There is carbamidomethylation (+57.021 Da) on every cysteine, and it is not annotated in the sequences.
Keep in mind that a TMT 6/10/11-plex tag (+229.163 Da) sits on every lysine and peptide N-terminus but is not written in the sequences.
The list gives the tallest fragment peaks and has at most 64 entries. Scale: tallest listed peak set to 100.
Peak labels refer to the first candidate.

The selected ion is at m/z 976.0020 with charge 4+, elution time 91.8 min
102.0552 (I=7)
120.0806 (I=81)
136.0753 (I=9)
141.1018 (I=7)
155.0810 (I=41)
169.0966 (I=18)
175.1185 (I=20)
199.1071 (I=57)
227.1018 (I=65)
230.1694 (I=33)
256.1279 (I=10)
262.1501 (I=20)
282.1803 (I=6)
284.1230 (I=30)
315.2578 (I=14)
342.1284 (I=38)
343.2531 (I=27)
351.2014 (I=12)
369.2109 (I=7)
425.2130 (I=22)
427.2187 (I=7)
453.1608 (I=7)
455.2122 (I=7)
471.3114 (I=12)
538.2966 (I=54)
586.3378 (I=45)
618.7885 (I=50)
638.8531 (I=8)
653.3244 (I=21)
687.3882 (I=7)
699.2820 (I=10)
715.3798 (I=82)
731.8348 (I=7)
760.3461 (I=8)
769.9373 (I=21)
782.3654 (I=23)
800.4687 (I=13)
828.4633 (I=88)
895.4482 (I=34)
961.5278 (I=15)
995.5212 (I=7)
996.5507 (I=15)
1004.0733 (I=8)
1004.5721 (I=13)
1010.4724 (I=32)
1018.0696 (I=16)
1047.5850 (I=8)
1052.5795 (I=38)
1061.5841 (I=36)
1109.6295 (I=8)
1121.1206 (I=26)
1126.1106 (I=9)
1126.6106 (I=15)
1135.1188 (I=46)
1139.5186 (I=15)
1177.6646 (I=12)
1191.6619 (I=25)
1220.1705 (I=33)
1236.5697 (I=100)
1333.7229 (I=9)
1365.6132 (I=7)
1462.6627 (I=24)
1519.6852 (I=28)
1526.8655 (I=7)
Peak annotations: 102.06 immonium E; 120.08 immonium F; 136.08 immonium Y; 141.10 internal PA-CO; 155.08 internal GP; 169.10 internal PA; 175.12 y1; 199.11 internal PE-CO; 227.10 internal PE; 230.17 whole tag; 262.15 y2; 282.18 internal IPA; 284.12 internal GPE; 315.26 a1; 342.13 internal PED; 343.25 b1; 369.21 internal PALS; 425.21 y3; 455.21 internal DEIP; 471.31 b2; 538.30 y4; 586.34 b3; 618.79 y10++; 653.32 y5; 687.39 a4; 699.28 internal PEDLED; 715.38 b4; 731.83 y12++; 760.35 y13++; 769.94 b12++; 782.37 y6; 800.47 a5; 828.46 b5; 895.45 y7; 961.53 b16++; 996.55 b7; 1010.47 y8; 1018.07 b17++; 1052.58 b18-H2O++; 1061.58 b18++; 1109.63 b8; 1126.11 b19-H2O++; 1126.61 b19-NH3++; 1135.12 b19++; 1139.52 y9; 1191.66 b20++; 1220.17 b21++; 1236.57 y10; 1365.61 y11; 1462.66 y12; 1519.69 y13
What it could be:
* IQDEIPALSVSRPQTGLSFLGPEPEDLEDLYSR [secure]
Modified residues: only the fixed ones; Elemental formula: C170[13C]4H275N42[15N]O58; Calculated monoisotopic mass: 3899.9996 Da; Precursor error: -5.3 ppm; Matched intensity: 92%; Cleavages seen: 25 of 32; Source protein: 26S proteasome regulatory subunit 6B (Psmc4, P54775); Neutral mass: 3899.979 Da; Residues whose order the peaks leave open: P6-A7, S9-R12, P13-G16

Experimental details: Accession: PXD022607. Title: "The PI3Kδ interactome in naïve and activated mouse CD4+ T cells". Source organism: Mus musculus. Recorded for this sample: material: CD4+ T cell blasts; extract: streptavidin affinity purification; mixed: p110δ-AviTag vs control pull-down, unstimulated vs TCR-stimulated. The proteins had been digested by trypsin. Instrument: Q Exactive Plus, HCD.